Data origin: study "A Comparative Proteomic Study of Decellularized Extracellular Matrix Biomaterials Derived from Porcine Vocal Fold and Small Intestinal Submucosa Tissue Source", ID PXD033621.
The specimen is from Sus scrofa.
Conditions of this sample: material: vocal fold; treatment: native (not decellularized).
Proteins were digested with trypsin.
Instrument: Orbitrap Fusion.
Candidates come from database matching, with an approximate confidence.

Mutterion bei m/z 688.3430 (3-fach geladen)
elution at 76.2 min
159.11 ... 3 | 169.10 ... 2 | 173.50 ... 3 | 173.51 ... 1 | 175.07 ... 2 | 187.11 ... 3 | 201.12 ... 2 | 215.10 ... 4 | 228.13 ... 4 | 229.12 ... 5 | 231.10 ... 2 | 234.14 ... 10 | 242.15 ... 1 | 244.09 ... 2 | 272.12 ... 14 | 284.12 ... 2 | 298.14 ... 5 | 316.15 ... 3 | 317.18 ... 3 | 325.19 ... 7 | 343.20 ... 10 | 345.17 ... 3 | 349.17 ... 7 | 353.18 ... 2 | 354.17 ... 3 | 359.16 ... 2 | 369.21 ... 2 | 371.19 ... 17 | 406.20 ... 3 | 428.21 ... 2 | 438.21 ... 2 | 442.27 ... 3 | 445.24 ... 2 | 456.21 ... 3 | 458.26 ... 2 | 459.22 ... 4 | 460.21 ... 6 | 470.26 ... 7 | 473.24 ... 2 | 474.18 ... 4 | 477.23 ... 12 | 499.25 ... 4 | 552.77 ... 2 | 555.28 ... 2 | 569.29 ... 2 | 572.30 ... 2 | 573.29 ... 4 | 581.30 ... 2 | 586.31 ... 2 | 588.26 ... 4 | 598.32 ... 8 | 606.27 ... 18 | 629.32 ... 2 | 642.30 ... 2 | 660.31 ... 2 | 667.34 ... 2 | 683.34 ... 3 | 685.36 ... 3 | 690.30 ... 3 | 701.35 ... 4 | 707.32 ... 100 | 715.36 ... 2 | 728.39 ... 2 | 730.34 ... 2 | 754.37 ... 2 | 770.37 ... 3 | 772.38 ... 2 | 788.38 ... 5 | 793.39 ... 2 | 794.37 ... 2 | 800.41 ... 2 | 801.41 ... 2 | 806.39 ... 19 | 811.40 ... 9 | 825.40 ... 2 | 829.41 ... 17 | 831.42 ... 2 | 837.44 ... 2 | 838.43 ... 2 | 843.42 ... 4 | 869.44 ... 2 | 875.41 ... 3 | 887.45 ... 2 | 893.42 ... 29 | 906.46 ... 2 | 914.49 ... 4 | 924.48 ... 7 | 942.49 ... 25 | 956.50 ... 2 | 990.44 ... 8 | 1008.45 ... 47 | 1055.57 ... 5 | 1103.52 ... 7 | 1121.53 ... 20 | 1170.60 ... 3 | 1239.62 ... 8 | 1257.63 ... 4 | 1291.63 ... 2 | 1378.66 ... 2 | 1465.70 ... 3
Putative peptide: VDGVVQSSGILDSVTEQDSK
ID confidence: confident, 99%
Modified residues: none
Elemental formula: C85H143N23O36
Calculated mass: 2062.0066 Da
Matched intensity: 82%
Order taken from the database: V1-D2, S19-K20
Matched peaks:
m/z 707.32: y6
m/z 1008.45: y9
m/z 893.42: y8
m/z 942.49: b10
m/z 1121.53: y10
m/z 806.39: y7
m/z 606.27: y5
m/z 371.19: b4
m/z 829.41: b9
m/z 272.12: b3
m/z 477.23: y4
m/z 234.14: y2
m/z 343.20: a4
m/z 811.40: b9-H2O
m/z 990.44: y9-H2O
m/z 598.32: b6
m/z 1239.62: b13-H2O
m/z 349.17: y3
m/z 1103.52: y10-H2O
m/z 470.26: b5
m/z 924.48: b10-H2O
m/z 460.21: y4-NH3
m/z 229.12: int LD
m/z 298.14: int LDS-H2O
m/z 1055.57: b11
m/z 788.38: y7-H2O
m/z 914.49: a10
m/z 588.26: y5-H2O
m/z 228.13: int VQ
m/z 459.22: y4-H2O
m/z 474.18: int TEQD
m/z 1257.63: b13
m/z 215.10: b2
m/z 875.41: y8-H2O
m/z 1465.70: y14
m/z 1170.60: b12
m/z 442.27: a5
m/z 354.17: y6 2+
m/z 187.11: a2
m/z 316.15: int LDS
m/z 1291.63: y12
m/z 754.37: b8-H2O
m/z 353.18: b4-H2O
m/z 201.12: int VT
m/z 801.41: a9
m/z 438.21: y8-H2O 2+
m/z 667.34: b7-H2O
m/z 231.10: int TE
m/z 772.38: b8
m/z 1378.66: y13
m/z 887.45: y17-H2O 2+
m/z 244.09: int QD
m/z 359.16: int TEQ
m/z 175.07: int SS
m/z 581.30: b6-NH3